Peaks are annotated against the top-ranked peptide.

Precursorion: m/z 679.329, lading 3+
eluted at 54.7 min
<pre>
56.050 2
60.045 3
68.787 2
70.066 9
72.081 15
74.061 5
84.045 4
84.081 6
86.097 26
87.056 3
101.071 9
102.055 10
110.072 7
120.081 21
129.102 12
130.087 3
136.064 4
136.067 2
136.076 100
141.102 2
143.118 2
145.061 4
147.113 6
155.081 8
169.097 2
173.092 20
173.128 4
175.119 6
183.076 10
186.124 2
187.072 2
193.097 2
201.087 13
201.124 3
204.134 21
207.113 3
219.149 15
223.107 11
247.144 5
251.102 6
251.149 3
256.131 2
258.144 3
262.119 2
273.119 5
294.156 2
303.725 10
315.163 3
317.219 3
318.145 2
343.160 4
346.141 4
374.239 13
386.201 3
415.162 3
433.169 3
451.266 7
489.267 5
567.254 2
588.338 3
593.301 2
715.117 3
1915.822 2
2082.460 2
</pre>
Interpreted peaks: 136.076 -> immonium Y, 86.097 -> immonium L/I, 204.134 -> y2, 120.081 -> immonium F, 173.092 -> a2, 72.081 -> immonium V, 219.149 -> internal-FV-CO, 201.087 -> b2, 374.239 -> y4, 129.102 -> y1-H2O, 223.107 -> internal-YS-CO, 183.076 -> b2-H2O, 102.055 -> a1, 110.072 -> immonium H, 251.102 -> internal-YS, 84.081 -> immonium K-NH3, 147.113 -> y1, 489.267 -> y5, 74.061 -> y1²⁺, 247.144 -> internal-FV, 84.045 -> immonium E-H2O, 346.141 -> b3-H2O, 145.061 -> internal-SG, 343.160 -> internal-GEGV, 60.045 -> immonium S, 433.169 -> b4-H2O, 130.087 -> y1-NH3, 251.149 -> internal-HI, 588.338 -> y6, 87.056 -> immonium N, 317.219 -> y3, 187.072 -> internal-GE, 294.156 -> internal-GVH, 186.124 -> y2-H2O
First choice: EAYSGEGVHINSGFVDGLGK - 90%
Modifications: none | Formula: C89H134N24O31 | Monoisotopic mass: 2034.9647 Da | Intensity explained: 77% | Bonds covered: 7 of 19 | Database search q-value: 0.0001 | Measured neutral mass: 2034.965 Da | Residues whose order the peaks leave open: E1-A2, Y3-F14

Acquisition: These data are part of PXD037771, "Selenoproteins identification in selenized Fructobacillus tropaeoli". Source species: Fructobacillus tropaeoli. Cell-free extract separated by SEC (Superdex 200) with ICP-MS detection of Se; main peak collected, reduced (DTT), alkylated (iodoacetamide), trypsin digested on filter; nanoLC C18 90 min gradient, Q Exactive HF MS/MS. Experimental condition: strain: CRL 2034; material: cell-free extract; medium: MRSf; time: 24 h growth; extract: size-exclusion chromatography selenium peak fraction, trypsin digest. Enzymatic digestion was performed using trypsin. Spectra from Q Exactive HF, fragmentation method HCD.